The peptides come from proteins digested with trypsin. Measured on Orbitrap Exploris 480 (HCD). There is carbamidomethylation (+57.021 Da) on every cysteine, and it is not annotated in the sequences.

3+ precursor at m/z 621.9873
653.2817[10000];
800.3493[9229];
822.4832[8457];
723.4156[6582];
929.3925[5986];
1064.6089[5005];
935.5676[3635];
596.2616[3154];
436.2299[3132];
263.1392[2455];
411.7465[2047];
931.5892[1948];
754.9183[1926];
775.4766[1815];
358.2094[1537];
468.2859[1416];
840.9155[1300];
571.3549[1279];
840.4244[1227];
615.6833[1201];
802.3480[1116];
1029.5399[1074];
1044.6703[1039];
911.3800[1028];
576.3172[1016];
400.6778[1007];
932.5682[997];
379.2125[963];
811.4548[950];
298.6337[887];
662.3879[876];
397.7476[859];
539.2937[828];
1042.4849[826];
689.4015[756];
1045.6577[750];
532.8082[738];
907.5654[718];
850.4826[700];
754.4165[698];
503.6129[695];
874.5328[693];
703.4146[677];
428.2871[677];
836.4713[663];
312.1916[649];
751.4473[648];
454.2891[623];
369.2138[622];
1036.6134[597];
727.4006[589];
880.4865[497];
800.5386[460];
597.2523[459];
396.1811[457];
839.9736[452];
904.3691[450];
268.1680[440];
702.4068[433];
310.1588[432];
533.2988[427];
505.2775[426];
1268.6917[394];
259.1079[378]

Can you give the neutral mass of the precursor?
1862.940 Da = 3 × (m/z − 1.00728).

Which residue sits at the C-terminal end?
Arginine, written R.

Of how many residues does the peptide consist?
The peptide is 17 residues long.

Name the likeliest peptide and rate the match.
1) ALGRPLDVLEFGCGFGR [0.99]

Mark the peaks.
ion	m/z
y5++	298.6337
y3	379.2125
y7++	400.6778
b8++	411.7465
y4	436.2299
b9++	468.2859
b10++	532.8082
y5	596.2616
y6	653.2817
b7	723.4156
y7	800.3493
b8	822.4832
y15++	840.4244
a9	907.5654
y8-H2O	911.3800
y8	929.3925
b9	935.5676
a10	1036.6134
y9	1042.4849
b10	1064.6089
b12	1268.6917
Likely also present: VDRIEPYGVFLAFPGGK (3+), giving y4 358.2094, y5 505.2775, y6 576.3172, y7 689.4015, y8 836.4713, b9 1029.5399